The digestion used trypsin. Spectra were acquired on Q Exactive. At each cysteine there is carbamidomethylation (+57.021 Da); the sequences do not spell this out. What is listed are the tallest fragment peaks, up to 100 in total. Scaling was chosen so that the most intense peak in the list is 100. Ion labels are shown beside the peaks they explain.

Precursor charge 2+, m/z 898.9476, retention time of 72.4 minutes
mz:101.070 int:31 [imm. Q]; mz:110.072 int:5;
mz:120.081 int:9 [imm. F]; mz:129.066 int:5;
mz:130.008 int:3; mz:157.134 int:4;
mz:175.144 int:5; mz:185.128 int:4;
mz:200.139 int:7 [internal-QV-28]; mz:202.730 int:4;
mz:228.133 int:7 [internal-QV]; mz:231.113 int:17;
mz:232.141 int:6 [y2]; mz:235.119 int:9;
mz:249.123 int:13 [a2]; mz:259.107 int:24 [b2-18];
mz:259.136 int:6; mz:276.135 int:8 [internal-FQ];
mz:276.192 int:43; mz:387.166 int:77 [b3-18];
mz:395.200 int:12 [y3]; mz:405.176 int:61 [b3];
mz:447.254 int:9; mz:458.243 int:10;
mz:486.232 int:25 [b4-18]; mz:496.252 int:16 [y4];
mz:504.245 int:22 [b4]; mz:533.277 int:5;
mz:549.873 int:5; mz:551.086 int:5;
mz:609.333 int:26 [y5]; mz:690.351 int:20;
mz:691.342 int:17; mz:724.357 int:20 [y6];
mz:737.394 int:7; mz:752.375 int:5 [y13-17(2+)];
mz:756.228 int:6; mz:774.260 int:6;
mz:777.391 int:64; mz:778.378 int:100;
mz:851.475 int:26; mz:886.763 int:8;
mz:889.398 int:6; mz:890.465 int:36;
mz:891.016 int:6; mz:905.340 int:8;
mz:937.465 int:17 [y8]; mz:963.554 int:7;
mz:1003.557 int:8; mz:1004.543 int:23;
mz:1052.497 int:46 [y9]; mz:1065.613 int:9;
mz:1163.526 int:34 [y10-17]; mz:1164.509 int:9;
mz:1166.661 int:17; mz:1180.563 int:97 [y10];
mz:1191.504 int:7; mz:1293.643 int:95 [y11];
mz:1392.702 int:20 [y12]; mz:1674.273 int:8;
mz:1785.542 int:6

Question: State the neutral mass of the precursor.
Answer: 1795.881 Da, the result of (m/z minus 1.00728) times 2.

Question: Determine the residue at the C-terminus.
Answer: Arginine [R].

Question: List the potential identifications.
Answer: EFQVIQDNVDLTYGR - 0.99

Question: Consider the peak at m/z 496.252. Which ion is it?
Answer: The annotation at m/z 496.252 is y4, which stands for the last 4 residues (TYGR), charge 1+.

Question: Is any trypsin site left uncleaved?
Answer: No missed sites.

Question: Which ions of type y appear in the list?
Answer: y2, y3, y4, y5, y6, y8, y9, y10, y11 and y12.

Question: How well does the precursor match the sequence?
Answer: A theoretical m/z of 898.9443 puts the error at +3.7 ppm.